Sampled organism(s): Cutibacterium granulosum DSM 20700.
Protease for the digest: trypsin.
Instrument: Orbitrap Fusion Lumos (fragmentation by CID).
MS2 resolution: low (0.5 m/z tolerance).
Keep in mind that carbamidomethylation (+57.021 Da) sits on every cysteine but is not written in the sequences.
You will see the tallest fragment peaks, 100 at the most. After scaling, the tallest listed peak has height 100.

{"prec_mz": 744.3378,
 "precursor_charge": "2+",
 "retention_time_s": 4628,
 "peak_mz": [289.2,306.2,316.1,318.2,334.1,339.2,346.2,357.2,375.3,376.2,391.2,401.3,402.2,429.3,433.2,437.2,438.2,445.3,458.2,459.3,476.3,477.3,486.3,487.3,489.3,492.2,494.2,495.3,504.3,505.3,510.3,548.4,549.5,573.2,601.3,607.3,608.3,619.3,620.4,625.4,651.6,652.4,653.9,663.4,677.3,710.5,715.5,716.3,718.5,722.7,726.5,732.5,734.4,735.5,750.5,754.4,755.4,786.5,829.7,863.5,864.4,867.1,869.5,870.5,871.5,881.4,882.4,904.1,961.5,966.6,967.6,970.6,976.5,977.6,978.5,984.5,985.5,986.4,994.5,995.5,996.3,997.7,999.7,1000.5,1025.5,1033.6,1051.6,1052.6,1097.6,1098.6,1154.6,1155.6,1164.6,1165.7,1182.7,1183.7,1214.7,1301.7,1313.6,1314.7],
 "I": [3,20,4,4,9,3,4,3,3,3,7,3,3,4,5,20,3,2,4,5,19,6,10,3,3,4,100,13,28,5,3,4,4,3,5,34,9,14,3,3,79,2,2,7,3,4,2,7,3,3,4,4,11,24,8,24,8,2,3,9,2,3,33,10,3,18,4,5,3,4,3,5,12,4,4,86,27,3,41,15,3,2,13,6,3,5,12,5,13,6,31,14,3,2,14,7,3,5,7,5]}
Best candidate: GEFGLDDFLGMMR - 0.99
Modified residues: none; Chemical formula: C65H98N16O20S2; Theoretical neutral mass: 1486.6585 Da; Precursor mass error: +1.7 ppm; Intensity explained: 82%; Backbone bonds with an ion: 11 of 12; Species: Cutibacterium granulosum; Neutral mass: 1486.661 Da; Order not fixed by the main ion series: G1-E2
Peak labels: y2-NH3 = 289.2, y2 or a3 = 306.2, b3-H2O = 316.1, b3 = 334.1, b4 = 391.2, y3 = 437.2, y3 isotope = 438.2, a5 or y4-H2O = 476.3, b5-H2O = 486.3, y4 = 494.2, y4 isotope = 495.3, b5 = 504.3, b5 isotope = 505.3, b6-H2O = 601.3, y5 = 607.3, y5 isotope = 608.3, b6 = 619.3, b6 isotope = 620.4, y11^2 = 651.6, b7-H2O = 716.3, b7 = 734.4, p-H2O^2 = 735.5, y6 = 754.4, y6 isotope = 755.4, b8-H2O = 863.5, b8-H2O isotope = 864.4, y7 = 869.5, y7 isotope = 870.5, b8 = 881.4, b8 isotope = 882.4, b9-H2O = 976.5, b9-H2O isotope = 977.6, y8 = 984.5, y8 isotope = 985.5, b9 = 994.5, b9 isotope = 995.5, b10-H2O = 1033.6, b10 = 1051.6, b10 isotope = 1052.6, y9 = 1097.6, y9 isotope = 1098.6, y10 = 1154.6, y10 isotope = 1155.6, b11-H2O = 1164.6, b11-H2O isotope = 1165.7, b11 = 1182.7, b11 isotope = 1183.7, y11 = 1301.7, b12 = 1313.6, b12 isotope = 1314.7